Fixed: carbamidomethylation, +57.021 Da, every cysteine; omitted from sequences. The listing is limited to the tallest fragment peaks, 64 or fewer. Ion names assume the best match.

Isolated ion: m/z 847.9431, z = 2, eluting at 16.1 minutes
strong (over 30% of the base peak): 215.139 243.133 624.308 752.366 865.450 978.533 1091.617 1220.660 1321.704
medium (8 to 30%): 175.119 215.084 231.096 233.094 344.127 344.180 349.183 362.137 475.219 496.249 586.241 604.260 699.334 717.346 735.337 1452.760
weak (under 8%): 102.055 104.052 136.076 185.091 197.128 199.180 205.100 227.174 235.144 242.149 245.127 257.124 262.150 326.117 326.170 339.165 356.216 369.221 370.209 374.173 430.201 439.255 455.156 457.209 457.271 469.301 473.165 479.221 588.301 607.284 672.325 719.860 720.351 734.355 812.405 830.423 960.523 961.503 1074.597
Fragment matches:
175.119: y_1
262.150: y_2
349.183: y_3
496.249: y_4
624.308: y_5
752.366: y_6
865.450: y_7
978.533: y_8
1091.617: y_9
1220.660: y_10
1321.704: y_11
1452.760: y_12
243.133: b_2
374.173: b_3
475.219: b_4
604.260: b_5
717.346: b_6
830.423: b_7
479.221: y_4-NH3
607.284: y_5-NH3
734.355: y_6-H2O
735.337: y_6-NH3
960.523: y_8-H2O
961.503: y_8-NH3
1074.597: y_9-NH3
457.209: b_4-H2O
699.334: b_6-H2O
215.139: a_2
199.180: int. LL-CO
205.100: int. MT-CO
215.084: int. MT-H2O
227.174: int. LL
231.096: int. TE
233.094: int. MT
242.149: int. LQ
257.124: int. QQ
326.170: int. TEL-H2O
344.127: int. EMT-H2O
344.180: int. TEL
356.216: int. ELL
362.137: int. EMT
370.209: int. LQQ
469.301: int. ELLL
102.055: imm E
104.052: imm M
Proposed peptide: LEMTELLLQQFSSR, 99%
Monoisotopic mass: 1693.8709 Da; Intensity explained: 91%; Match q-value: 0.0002

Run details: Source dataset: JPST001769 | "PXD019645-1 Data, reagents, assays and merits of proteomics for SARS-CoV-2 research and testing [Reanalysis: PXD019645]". Digest: trypsin. The data come from Orbitrap Fusion Lumos.